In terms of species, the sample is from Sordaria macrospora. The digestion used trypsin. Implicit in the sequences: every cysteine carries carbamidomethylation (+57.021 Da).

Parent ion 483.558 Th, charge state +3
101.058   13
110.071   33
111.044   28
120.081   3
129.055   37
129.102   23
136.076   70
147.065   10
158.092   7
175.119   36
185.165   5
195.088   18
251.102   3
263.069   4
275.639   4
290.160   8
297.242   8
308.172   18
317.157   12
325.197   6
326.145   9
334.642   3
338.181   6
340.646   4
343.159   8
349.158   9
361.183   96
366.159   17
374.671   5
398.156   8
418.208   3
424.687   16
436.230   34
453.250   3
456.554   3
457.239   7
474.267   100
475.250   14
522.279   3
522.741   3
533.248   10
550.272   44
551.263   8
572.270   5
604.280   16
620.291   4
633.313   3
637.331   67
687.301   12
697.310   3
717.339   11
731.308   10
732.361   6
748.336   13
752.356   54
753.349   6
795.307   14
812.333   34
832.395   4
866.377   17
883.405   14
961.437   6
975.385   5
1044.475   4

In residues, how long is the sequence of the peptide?
The peptide is 12 residues long.

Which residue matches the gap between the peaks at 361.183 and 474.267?
Delta = 113.084; match: leucine or isoleucine (L/I) (residue mass 113.084).

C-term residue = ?
Arginine, symbol R.

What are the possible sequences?
* HGLQNM[+15.9949]DYLGER 99%

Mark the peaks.
- 110.071: imm. H
- 136.076: imm. Y
- 158.092: y1-NH3
- 175.119: y1
- 195.088: b2
- 263.069: internal-M[+15.9949]D
- 275.639: b5++
- 290.160: b3-H2O
- 308.172: b3
- 340.646: b6-NH3++
- 349.158: b6++
- 361.183: y3
- 398.156: b7-NH3++
- 436.230: b4
- 457.239: y4-NH3
- 474.267: y4
- 522.279: a5
- 533.248: b5-NH3
- 550.272: b5
- 633.313: b6-CH4SO
- 637.331: y5
- 697.310: b6
- 748.336: b7-CH4SO
- 752.356: y6
- 795.307: b7-NH3
- 812.333: b7

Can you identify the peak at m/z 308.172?
m/z 308.172 is labelled b3, which refers to the first 3 residues (HGL), charge 1+.